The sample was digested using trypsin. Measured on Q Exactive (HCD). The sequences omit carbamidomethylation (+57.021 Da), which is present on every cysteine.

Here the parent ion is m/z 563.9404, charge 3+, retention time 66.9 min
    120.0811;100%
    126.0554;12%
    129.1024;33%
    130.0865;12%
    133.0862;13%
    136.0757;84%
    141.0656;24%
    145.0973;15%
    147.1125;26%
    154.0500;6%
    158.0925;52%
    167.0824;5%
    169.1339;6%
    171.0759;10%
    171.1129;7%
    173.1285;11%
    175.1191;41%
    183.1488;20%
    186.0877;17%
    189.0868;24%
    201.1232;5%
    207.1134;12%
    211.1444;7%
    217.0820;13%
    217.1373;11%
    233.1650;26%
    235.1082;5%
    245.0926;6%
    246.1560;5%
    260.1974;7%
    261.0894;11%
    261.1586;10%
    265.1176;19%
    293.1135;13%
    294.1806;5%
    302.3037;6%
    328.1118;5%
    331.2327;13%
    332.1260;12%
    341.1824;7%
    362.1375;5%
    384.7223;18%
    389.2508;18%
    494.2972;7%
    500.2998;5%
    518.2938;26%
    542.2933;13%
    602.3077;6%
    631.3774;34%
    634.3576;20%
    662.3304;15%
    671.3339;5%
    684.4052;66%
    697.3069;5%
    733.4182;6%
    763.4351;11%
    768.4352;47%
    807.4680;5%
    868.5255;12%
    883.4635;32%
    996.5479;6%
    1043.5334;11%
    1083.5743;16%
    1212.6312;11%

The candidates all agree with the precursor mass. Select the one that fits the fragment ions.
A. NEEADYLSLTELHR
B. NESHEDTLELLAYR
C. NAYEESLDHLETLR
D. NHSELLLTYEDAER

Selected: C, NAYEESLDHLETLR. The counts of b and y ions that match are 3 for A, 1 for B, 13 for C and 1 for D.

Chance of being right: 99%
Assigned peaks: imm. Y (136.0757) | a2 (158.0925) | internal SL-CO (173.1285) | y1 (175.1191) | b2 (186.0877) | internal ES-CO (189.0868) | internal SL (201.1232) | internal AY-CO (207.1134) | internal ES (217.0820) | internal AY (235.1082) | internal YE-CO (265.1176) | internal YE (293.1135) | b3-NH3 (332.1260) | y6(2+) (384.7223) | y3 (389.2508) | y4 (518.2938) | y9(2+) (542.2933) | y5 (631.3774) | y11-H2O(2+) (662.3304) | y11(2+) (671.3339) | y6 (768.4352) | y7 (883.4635) | y8 (996.5479) | y9 (1083.5743) | y10 (1212.6312)